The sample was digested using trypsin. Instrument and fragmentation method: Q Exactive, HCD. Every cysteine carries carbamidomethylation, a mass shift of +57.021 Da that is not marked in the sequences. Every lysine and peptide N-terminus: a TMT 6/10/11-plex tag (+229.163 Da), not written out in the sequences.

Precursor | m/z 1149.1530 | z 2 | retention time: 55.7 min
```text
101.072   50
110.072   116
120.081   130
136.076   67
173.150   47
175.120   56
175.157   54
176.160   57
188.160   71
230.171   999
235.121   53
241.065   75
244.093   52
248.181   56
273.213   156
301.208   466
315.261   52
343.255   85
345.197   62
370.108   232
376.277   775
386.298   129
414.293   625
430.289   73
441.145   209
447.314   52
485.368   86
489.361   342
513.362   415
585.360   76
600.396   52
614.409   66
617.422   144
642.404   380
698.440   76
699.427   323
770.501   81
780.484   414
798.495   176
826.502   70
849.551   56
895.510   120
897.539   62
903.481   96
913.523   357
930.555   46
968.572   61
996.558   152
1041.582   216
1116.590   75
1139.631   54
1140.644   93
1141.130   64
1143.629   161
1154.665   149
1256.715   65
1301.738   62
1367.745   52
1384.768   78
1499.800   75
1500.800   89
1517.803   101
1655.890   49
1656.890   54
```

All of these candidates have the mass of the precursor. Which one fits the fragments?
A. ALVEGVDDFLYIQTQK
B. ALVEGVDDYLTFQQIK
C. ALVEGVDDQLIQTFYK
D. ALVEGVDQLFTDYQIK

Answer: D
Compare the matched b and y ions: 11 for A, 13 for B, 11 for C and 22 for D.

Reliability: 90%
Fragment ions:
376.28,y1
489.36,y2
617.42,y3
780.48,y4
895.51,y5
996.56,y6
1143.63,y7
1256.72,y8
1384.77,y9
1499.80,y10
1655.89,y12
301.21,b1
414.29,b2
513.36,b3
642.40,b4
699.43,b5
798.50,b6
913.52,b7
1041.58,b8
1154.67,b9
1301.74,b10
1517.80,b12
600.40,y3-NH3
1367.75,y9-NH3
273.21,a1
386.30,a2
485.37,a3
614.41,a4
770.50,a6
1140.64,precursor-NH3²⁺
244.09,int. DQ
101.07,Q immonium
120.08,F immonium
136.08,Y immonium
230.17,cleaved tag
1500.80,y10 isotope
1656.89,y12 isotope